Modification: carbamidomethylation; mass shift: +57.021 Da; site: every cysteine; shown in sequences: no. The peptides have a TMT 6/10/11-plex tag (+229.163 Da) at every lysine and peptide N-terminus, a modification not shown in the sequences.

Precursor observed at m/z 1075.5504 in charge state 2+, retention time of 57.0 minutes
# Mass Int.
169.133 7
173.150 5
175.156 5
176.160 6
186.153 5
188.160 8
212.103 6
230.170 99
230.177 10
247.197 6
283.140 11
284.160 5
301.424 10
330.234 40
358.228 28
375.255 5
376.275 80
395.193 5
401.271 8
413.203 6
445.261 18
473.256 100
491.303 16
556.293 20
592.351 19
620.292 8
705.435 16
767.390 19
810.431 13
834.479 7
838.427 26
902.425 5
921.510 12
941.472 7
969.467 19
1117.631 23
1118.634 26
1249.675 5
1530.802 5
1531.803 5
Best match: QDM(+15.99)PNAMPVSELTDK
Probability: 99%
Molecular formula: C85[13C]8H154N20[15N]2O31S2 | Calculated monoisotopic mass: 2149.0801 Da | Precursor mass error: +2.9 ppm | Share of listed intensity explained: 86% | Bonds covered: 11 of 14 | Measured neutral mass: 2149.086 Da | Order taken from the database: P4-A6, P8-V9
What each peak is: b_2 (473.256); tag ion (230.170); y_1 (376.275); a_1 (330.234); b_1 (358.228); b_6-64 (838.427); y_8 iso1 (1118.634); y_8 (1117.631); b_3-64 (556.293); b_7-64 (969.467); b_5-64 (767.390); y_3 (592.351); a_2 (445.261); y_2 (491.303); y_4 (705.435); y_6 (921.510); internal PNA (283.140); b_3 (620.292); y_5 (834.479); internal PVSE (413.203); internal PN (212.103); b_6 (902.425); y_12 iso1 (1531.803); internal PVS (284.160); y_12 (1530.802)

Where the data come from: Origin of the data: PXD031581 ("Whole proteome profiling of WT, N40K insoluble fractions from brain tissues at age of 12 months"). The material is from Mus musculus. Proteolytic enzyme: trypsin. Recorded with HCD fragmentation (instrument: Q Exactive HF).